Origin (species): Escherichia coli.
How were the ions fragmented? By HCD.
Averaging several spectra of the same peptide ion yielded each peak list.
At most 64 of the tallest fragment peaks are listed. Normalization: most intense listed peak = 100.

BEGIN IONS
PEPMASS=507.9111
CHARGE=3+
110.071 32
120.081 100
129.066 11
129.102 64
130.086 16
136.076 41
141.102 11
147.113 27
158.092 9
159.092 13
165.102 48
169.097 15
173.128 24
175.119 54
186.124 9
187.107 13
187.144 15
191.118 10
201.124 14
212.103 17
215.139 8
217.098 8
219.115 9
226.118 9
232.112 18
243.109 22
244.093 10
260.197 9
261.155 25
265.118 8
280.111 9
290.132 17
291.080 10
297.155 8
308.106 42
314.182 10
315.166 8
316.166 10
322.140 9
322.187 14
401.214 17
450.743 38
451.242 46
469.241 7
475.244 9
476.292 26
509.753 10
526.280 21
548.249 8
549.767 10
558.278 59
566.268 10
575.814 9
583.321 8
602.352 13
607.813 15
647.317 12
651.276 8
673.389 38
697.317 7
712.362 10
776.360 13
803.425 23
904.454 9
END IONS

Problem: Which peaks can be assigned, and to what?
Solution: 175.119 = y1 +R; 401.214 = y3 +PE; 548.249 = y4 +M[+15.9949]; 647.317 = y5 +V; 776.360 = y6 +E; 904.454 = y7 +K; 509.753 = y8 2+ +N; 558.278 = y9 2+ +P; 607.813 = y10 2+ +V; 308.106 = b2 +FC[+57.0215]; 158.092 = y1-NH3; 583.321 = y5-CH4SO; 712.362 = y6-CH4SO; 526.280 = y9-CH4SO 2+; 549.767 = y9-NH3 2+; 575.814 = y10-CH4SO 2+; 280.111 = a2; 469.241 = int PNKE; 120.081 = immonium F

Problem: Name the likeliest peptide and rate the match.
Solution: FC[+57.0215]VPNKEVM[+15.9949]PER
Probability correct: 99%
Other contenders: none close

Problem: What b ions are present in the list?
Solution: b2.

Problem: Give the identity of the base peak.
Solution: At m/z 120.081: immonium F, corresponding to the immonium ion of phenylalanine.